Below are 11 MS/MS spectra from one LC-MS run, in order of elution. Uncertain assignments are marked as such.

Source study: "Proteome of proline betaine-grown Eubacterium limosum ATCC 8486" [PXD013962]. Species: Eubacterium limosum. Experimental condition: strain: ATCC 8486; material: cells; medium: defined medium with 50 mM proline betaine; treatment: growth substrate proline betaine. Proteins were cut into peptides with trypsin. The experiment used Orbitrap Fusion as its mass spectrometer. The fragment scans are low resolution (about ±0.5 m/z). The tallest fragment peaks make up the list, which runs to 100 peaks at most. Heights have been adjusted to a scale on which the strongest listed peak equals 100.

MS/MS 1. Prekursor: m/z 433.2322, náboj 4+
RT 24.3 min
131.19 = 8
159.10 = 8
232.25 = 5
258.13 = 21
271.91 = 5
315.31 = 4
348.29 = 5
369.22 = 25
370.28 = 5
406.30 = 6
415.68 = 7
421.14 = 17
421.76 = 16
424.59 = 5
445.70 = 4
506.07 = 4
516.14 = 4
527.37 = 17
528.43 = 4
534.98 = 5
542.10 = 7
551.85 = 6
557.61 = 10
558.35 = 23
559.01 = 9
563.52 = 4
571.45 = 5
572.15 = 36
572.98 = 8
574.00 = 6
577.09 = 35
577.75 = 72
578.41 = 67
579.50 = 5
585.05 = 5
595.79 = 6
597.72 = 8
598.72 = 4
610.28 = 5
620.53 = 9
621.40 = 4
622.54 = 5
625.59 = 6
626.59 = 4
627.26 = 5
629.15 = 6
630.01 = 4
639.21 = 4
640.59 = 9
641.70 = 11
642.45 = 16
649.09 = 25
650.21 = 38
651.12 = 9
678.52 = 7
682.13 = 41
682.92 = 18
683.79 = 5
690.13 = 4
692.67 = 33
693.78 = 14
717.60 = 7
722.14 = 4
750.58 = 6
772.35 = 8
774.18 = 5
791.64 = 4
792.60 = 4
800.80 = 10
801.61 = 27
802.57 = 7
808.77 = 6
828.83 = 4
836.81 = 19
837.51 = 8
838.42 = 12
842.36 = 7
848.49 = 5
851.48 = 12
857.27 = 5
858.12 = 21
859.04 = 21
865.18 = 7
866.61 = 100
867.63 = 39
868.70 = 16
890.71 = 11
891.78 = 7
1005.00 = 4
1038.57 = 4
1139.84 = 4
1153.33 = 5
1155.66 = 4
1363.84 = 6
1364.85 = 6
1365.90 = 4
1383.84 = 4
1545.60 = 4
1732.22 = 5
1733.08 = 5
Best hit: unassigned

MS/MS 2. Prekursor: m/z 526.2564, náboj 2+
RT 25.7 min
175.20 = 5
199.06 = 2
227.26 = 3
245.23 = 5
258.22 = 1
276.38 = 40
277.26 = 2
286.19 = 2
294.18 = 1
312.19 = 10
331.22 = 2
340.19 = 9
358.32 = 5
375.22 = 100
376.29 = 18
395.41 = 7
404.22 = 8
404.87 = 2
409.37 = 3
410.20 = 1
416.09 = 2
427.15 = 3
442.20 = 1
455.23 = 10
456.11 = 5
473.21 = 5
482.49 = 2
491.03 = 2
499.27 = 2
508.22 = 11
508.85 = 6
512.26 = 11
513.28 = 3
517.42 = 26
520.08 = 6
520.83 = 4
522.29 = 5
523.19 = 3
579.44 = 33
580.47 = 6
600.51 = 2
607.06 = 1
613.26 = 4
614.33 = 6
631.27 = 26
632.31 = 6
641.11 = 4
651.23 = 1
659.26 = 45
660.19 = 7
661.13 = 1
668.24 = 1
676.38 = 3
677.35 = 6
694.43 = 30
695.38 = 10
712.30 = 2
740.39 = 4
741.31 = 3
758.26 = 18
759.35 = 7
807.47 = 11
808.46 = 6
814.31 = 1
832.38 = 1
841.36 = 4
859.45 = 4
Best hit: DEDGLFTVR [doubtful]; or DEDLGFTVR [doubtful]
These differ by one swap of neighbours.
Ion assignments (first sequence): y1 (175.20), y3 (375.22), y4 (522.29), y7 (807.47), y7(2+) (404.22), b2 (245.23), b6 (677.35), b5-H2O (512.26), b6-H2O (659.26), b8-H2O (859.45), prec-H2O(2+) (517.42), y3+i (376.29), b5-H2O+i (513.28), b6-H2O+i (660.19), y7+i (808.46)

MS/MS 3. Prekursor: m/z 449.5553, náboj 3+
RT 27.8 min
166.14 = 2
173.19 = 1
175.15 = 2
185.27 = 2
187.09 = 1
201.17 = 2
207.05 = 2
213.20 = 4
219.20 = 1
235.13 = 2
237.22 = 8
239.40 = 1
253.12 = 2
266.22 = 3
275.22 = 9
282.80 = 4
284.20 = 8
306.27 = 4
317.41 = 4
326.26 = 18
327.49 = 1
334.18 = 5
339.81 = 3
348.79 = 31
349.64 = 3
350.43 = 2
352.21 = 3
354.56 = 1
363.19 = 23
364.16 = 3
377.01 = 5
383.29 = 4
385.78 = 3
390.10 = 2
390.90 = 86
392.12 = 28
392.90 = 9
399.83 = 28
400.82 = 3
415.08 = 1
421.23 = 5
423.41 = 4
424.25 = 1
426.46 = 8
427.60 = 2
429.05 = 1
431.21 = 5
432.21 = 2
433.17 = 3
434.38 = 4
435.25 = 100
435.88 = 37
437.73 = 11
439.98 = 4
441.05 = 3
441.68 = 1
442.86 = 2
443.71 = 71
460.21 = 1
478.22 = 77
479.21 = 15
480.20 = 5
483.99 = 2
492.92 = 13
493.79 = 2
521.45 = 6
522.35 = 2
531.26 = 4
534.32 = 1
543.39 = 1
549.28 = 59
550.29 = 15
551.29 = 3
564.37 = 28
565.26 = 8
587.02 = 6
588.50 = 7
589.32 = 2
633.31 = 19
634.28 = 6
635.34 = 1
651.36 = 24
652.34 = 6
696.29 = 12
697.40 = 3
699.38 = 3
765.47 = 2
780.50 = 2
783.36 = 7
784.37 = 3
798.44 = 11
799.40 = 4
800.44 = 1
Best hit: HDVVLSFADGMR [fairly confident]
Share of listed intensity explained: 74%
Ion assignments: y1 (175.15), y2 (306.27), y3 (363.19), y4 (478.22), y5 (549.28), y5(2+) (275.22), y6 (696.29), y6(2+) (348.79), y7 (783.36), b3 (352.21), b5 (564.37), b6 (651.36), b6(2+) (326.26), b7 (798.44), b7(2+) (399.83), b8(2+) (435.25), b9(2+) (492.92), y5-H2O (531.26), b2-H2O (235.13), b3-H2O (334.18), b6-H2O (633.31), b7-H2O(2+) (390.90), prec-H2O(3+) (443.71), y3+i (364.16), y4+i (479.21), y5+i (550.29), b5+i (565.26), b6-H2O+i (634.28), b6+i (652.34), y6+i (697.40), y7+i (784.37), b7+i (799.40)

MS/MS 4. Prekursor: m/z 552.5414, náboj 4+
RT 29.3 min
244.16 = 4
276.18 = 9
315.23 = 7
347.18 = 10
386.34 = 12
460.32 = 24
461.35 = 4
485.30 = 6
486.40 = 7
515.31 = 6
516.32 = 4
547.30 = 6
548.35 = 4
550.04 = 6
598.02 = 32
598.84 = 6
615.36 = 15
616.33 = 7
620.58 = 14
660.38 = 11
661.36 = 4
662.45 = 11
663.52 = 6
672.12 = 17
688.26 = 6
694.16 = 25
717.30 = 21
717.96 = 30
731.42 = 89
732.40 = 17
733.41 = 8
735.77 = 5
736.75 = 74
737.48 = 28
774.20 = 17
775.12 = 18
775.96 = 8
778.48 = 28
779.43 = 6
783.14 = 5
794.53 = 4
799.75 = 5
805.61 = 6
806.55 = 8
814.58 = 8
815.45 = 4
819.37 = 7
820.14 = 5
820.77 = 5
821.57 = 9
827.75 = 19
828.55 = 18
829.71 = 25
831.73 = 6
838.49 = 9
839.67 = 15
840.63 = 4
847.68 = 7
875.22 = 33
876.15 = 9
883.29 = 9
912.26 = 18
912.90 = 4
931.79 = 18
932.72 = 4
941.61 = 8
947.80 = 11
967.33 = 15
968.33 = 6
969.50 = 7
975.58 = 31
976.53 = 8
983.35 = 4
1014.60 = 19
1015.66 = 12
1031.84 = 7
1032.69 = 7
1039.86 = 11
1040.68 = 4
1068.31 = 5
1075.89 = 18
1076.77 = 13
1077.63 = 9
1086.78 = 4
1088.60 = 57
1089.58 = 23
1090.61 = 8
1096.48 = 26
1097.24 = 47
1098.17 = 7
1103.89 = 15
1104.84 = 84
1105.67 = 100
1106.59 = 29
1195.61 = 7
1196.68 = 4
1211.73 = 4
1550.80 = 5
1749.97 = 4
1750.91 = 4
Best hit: none found

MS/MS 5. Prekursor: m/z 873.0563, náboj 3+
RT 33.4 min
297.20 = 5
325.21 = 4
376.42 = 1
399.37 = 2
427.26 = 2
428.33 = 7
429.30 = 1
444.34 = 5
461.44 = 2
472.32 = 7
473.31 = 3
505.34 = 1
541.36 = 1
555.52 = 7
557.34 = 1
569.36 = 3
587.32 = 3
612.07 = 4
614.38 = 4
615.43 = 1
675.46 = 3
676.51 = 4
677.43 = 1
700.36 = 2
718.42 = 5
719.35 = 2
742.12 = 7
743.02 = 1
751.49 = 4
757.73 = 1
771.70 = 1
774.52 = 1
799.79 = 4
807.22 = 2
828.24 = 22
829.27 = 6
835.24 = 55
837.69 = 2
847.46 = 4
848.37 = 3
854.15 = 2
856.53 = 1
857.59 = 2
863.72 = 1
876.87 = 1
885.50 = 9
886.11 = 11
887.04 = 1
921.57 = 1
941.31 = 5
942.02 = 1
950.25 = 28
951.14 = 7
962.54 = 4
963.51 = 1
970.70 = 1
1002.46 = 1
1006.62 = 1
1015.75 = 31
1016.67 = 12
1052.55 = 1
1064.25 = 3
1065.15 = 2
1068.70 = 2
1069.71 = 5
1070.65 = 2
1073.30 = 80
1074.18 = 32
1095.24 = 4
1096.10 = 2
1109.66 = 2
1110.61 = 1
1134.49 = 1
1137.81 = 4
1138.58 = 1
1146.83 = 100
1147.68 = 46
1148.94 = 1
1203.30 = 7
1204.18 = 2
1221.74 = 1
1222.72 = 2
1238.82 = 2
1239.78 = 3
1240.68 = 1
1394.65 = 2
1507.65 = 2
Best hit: no confident match

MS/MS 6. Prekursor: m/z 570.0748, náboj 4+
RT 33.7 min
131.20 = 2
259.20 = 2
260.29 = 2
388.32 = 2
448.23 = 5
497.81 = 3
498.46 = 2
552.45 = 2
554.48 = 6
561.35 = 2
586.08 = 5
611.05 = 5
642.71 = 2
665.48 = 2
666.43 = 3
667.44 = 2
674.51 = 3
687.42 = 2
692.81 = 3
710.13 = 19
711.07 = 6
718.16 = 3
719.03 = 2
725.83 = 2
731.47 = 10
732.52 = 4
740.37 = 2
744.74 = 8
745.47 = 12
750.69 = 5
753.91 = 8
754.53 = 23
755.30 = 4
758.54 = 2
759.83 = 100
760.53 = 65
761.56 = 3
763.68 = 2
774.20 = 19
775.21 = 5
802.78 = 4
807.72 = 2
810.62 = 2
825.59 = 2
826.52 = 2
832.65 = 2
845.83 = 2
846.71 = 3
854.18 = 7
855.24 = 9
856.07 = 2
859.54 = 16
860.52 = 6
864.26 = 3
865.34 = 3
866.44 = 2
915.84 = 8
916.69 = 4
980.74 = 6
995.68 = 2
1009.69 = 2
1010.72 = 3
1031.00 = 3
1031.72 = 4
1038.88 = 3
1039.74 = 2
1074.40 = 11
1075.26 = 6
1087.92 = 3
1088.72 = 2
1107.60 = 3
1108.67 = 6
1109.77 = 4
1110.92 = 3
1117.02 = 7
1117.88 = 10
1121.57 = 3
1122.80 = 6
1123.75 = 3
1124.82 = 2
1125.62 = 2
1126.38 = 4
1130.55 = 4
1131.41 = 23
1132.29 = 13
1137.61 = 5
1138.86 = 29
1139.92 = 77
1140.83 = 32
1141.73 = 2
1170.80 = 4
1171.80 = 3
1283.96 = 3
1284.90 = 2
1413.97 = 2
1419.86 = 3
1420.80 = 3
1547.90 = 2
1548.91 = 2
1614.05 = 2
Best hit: unassigned

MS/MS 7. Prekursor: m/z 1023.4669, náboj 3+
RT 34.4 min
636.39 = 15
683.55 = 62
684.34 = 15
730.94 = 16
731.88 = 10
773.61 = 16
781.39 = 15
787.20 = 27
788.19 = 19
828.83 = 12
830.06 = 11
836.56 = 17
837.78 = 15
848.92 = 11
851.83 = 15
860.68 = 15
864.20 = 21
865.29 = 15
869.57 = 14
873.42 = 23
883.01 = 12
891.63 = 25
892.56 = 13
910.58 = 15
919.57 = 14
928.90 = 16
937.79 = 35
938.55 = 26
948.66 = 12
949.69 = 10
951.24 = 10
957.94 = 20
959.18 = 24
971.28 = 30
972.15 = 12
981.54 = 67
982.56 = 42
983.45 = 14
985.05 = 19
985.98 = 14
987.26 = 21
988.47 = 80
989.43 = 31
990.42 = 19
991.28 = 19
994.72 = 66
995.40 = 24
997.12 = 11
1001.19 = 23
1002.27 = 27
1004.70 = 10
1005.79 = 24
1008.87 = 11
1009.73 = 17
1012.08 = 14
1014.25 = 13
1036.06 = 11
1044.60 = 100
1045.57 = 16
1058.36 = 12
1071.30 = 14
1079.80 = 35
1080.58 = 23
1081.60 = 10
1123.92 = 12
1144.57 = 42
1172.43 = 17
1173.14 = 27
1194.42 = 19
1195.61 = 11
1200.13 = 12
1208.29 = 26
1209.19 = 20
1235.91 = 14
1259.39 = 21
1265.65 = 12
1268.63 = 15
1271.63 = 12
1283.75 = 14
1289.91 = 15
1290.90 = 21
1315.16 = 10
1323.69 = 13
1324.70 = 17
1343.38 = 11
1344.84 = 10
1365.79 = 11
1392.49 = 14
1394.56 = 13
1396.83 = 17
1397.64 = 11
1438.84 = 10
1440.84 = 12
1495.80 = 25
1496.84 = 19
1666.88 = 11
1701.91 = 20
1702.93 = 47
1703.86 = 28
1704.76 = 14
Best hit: no reliable match

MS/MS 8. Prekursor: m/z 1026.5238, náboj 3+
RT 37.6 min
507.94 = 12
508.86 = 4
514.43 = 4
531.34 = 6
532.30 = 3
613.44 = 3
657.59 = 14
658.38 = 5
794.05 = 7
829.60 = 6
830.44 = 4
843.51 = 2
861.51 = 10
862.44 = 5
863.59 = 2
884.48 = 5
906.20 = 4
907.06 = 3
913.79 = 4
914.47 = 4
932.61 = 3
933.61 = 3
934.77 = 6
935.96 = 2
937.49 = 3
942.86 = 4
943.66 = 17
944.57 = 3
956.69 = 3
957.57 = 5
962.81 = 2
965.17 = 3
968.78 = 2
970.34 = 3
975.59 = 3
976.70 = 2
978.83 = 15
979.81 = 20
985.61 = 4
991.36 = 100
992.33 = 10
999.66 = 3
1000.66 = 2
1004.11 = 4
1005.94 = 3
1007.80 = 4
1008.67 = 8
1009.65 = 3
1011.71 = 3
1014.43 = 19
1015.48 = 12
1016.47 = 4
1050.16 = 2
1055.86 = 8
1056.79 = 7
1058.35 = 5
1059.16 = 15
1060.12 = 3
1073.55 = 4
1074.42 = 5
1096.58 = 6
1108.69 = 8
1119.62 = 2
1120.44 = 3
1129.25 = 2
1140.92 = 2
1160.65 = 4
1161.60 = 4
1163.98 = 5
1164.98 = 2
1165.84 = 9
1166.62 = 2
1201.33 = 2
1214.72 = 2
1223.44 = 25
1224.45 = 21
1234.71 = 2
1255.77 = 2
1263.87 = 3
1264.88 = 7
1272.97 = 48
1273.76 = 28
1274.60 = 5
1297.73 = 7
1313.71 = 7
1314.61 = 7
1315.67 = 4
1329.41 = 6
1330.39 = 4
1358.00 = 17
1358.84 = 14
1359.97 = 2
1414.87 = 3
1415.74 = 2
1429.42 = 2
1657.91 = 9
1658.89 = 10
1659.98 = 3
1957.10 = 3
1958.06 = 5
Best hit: no confident match

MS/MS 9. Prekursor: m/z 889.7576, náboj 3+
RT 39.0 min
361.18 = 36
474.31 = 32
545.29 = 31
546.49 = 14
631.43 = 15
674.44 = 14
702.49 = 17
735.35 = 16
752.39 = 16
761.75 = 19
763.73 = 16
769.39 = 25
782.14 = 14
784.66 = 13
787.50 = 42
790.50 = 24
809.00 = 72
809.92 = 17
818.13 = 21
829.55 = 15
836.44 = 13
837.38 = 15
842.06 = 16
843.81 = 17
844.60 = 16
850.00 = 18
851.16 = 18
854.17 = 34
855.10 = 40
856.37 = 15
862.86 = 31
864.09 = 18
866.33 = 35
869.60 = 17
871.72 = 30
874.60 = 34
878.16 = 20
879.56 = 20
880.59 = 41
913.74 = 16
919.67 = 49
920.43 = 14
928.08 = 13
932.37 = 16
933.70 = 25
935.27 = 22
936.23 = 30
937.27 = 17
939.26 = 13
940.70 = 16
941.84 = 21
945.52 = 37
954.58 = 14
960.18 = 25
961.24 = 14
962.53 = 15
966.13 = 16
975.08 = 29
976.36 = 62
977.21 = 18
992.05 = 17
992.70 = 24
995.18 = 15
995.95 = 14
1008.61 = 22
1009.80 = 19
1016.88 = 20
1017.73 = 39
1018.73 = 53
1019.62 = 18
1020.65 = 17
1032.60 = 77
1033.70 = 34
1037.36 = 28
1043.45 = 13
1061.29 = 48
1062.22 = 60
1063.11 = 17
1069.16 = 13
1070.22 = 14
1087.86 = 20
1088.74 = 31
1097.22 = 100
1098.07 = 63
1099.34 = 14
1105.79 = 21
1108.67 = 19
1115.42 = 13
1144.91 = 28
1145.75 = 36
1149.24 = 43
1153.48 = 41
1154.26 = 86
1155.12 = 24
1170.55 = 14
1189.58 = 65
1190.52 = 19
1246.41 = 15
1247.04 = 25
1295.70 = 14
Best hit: not identified

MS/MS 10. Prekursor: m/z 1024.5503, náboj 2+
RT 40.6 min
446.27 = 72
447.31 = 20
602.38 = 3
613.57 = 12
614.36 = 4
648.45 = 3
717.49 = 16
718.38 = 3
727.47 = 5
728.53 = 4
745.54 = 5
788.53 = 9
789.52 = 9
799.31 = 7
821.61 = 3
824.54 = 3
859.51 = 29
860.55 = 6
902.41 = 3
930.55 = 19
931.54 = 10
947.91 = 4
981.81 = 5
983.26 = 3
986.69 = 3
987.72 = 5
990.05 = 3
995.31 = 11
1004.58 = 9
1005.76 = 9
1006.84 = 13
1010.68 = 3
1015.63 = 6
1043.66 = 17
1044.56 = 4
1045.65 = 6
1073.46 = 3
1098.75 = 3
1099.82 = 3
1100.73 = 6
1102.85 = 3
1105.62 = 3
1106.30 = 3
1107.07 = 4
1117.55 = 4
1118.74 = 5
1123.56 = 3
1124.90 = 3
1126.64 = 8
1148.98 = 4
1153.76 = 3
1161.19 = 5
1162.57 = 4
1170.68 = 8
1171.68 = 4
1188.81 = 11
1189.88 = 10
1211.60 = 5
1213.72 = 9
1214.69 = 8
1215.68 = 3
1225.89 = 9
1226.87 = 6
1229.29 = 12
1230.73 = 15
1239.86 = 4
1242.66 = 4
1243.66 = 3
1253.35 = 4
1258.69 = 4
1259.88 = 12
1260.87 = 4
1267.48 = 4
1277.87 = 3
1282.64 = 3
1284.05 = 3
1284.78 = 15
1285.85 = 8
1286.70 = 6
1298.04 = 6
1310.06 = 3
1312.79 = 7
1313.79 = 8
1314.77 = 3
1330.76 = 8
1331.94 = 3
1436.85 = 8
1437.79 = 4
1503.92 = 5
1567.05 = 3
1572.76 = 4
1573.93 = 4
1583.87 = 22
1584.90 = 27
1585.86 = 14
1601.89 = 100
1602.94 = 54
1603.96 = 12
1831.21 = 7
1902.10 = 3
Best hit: no confident match

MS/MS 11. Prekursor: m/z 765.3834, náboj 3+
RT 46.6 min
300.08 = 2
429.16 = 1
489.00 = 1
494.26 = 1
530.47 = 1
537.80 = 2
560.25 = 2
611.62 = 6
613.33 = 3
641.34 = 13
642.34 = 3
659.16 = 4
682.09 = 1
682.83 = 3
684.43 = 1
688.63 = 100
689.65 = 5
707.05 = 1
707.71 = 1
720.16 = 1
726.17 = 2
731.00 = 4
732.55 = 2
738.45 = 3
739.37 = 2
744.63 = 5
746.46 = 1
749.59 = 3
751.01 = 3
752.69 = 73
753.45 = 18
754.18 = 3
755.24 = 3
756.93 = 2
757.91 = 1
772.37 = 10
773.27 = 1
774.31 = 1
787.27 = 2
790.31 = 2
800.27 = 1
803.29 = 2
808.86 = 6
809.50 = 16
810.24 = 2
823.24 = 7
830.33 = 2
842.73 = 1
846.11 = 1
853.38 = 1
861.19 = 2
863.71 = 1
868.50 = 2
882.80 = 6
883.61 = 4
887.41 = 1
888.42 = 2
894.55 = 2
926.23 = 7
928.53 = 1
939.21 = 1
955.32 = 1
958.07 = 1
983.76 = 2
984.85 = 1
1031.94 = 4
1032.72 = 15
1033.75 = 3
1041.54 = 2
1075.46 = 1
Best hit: no reliable match